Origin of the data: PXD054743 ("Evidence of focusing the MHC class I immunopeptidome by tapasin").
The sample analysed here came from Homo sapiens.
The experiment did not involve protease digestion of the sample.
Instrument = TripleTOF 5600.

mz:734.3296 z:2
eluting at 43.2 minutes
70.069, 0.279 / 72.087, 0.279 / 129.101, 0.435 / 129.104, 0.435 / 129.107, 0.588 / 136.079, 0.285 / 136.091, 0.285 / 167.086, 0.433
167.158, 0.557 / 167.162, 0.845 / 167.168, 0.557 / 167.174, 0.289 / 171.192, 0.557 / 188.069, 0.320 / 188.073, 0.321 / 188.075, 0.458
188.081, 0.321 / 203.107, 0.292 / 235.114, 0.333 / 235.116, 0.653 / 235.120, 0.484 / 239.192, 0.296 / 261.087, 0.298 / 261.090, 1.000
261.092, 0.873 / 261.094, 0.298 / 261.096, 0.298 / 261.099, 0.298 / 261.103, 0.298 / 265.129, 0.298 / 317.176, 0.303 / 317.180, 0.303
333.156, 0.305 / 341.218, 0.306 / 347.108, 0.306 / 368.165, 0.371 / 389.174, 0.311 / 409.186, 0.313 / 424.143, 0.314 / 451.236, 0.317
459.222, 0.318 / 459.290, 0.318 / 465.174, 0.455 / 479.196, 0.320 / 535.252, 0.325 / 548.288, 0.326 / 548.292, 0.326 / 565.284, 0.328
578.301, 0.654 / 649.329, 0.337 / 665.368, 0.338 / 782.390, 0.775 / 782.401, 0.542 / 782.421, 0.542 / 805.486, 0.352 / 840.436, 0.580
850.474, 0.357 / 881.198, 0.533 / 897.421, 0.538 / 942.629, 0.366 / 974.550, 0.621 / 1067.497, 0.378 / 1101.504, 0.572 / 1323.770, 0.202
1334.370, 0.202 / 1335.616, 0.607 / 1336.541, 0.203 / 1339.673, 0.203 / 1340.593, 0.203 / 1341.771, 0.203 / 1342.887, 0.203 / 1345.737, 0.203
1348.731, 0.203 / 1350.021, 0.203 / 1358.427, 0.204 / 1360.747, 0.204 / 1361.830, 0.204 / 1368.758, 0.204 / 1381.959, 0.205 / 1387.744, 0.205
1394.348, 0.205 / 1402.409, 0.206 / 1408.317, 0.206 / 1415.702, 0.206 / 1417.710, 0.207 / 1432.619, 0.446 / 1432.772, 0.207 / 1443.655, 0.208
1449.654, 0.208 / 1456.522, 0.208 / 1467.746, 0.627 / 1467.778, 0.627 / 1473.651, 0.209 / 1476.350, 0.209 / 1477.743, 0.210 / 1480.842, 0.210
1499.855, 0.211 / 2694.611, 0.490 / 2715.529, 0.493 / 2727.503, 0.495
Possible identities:
1. MEYFDPHTNKW, probability 90%
Calculated mass: 1466.6289 Da | Precursor error: +10.7 ppm | Matched intensity: 7% | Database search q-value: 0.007 | Organism: Homo sapiens | Measured neutral mass: 1466.645 Da
Peaks accounted for:
548.29  y4
782.39  y6
897.42  y7
261.09  b2